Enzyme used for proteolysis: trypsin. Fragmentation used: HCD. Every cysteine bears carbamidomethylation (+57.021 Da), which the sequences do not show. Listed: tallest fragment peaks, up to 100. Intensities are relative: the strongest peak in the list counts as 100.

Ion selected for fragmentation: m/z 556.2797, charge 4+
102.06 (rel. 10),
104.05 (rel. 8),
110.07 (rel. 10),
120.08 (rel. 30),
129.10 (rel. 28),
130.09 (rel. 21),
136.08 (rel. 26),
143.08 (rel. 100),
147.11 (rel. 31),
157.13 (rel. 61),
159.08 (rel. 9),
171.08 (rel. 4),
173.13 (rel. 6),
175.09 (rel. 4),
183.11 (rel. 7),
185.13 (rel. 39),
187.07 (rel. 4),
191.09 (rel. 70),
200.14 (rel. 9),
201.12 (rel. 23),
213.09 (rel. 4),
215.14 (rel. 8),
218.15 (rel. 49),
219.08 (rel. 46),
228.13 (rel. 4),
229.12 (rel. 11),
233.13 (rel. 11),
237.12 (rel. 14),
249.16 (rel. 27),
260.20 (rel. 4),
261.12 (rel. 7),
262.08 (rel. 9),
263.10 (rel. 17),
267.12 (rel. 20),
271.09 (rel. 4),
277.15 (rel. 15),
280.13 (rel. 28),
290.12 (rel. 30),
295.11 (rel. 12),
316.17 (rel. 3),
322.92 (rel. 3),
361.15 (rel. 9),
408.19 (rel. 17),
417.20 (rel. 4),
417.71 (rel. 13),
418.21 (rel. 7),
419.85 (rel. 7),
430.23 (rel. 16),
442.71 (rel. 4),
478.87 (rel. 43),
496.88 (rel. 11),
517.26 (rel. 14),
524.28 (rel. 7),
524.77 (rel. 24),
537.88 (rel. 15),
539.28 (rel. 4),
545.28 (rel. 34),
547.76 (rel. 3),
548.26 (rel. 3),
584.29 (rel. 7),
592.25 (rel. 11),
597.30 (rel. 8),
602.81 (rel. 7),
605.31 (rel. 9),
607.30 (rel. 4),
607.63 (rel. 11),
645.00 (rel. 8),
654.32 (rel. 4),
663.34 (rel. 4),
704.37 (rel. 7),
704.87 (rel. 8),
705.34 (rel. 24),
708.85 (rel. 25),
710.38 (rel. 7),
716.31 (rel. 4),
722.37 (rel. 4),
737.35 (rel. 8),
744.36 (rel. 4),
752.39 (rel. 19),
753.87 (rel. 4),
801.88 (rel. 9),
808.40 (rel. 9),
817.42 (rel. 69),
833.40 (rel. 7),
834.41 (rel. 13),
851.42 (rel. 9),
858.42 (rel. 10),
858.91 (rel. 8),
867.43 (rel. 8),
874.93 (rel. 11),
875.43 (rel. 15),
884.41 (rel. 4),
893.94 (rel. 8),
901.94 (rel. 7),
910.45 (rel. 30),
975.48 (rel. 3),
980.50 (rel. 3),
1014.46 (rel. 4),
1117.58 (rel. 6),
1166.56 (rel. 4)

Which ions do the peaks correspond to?
102.06: imm(E), 104.05: imm(M), 110.07: imm(H), 129.10: y1-H2O, 130.09: y1-NH3, 147.11: y1, 191.09: a2, 200.14: y2-H2O, 201.12: y2-NH3, 218.15: y2, 219.08: b2, 290.12: b3, 316.17: internal MAL, 430.23: y4, 517.26: y5, 545.28: y14+++, 645.00: y17+++, 654.32: y6, 704.37: y12++, 704.87: y12++ isotope, 808.40: y14-H2O++, 817.42: y14++, 874.93: y15++, 875.43: y15++ isotope, 901.94: y16-NH3++, 910.45: y16++

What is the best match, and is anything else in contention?
SMALADPENRQLEIHSPDAK, secure, 99%

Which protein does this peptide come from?
Beta-1-syntrophin (SNTB1, Q13884), residues 254 to 273.